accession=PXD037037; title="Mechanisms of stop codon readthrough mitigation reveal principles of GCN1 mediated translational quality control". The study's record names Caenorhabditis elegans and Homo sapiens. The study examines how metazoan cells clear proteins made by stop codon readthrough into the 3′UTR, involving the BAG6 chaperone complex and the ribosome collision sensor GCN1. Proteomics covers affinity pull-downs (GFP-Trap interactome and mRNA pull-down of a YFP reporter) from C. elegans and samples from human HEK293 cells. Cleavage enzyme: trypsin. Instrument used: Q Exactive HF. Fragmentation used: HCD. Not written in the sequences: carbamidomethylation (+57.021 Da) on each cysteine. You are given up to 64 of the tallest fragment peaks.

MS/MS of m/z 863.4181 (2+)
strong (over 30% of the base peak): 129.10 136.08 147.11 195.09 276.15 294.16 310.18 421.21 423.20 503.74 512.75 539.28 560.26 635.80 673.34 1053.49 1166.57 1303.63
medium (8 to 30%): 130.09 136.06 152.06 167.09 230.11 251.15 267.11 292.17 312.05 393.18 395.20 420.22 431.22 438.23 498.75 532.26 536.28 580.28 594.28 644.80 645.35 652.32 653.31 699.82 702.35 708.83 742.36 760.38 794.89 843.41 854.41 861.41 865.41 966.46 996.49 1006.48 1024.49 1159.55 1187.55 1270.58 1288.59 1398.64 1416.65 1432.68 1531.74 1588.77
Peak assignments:
- 147.11: y1 +K
- 310.18: y2 +Y
- 438.23: y3 +Q
- 539.28: y4 +T
- 702.35: y5 +Y
- 865.41: y6 +Y
- 966.46: y7 +T
- 1053.49: y8 +S
- 1166.57: y9 +L
- 1303.63: y10 +H
- 652.32: y10^2+
- 1432.68: y11 +E
- 1531.74: y12 +V
- 1588.77: y13 +G
- 794.89: y13^2+
- 195.09: b2 +HG
- 294.16: b3 +V
- 423.20: b4 +E
- 560.26: b5 +H
- 673.34: b6 +L
- 760.38: b7 +S
- 861.41: b8 +T
- 431.22: b8^2+
- 1024.49: b9 +Y
- 512.75: b9^2+
- 1187.55: b10 +Y
- 594.28: b10^2+
- 1288.59: b11 +T
- 644.80: b11^2+
- 1416.65: b12 +Q
- 708.83: b12^2+
- 129.10: y1-H2O
- 130.09: y1-NH3
- 292.17: y2-H2O
- 420.22: y3-H2O
- 421.21: y3-NH3
- 276.15: b3-H2O
- 742.36: b7-H2O
- 843.41: b8-H2O
- 1006.48: b9-H2O
- 503.74: b9-H2O^2+
- 1270.58: b11-H2O
- 635.80: b11-H2O^2+
- 1398.64: b12-H2O
- 699.82: b12-H2O^2+
- 167.09: a2
- 395.20: a4
- 532.26: a5
- 645.35: a6
- 996.49: a9
- 1159.55: a10
- 854.41: prec-H2O^2+
- 230.11: int. TQ
- 251.15: int. HL
- 267.11: int. EH
- 393.18: int. YTQ
- 136.08: Imm-Y
Proposed peptides:
  HGVEHLSTYYTQYK | 0.99
Modifications: none
Calculated mass: 1724.8158 Da
Intensity explained: 94%
Cleavages seen: 13 of 13
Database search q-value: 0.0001
Protein match: Large ribosomal subunit protein eL21 (rpl-21, P34334)
Protein positions: 22-35
Protein's organism: Caenorhabditis elegans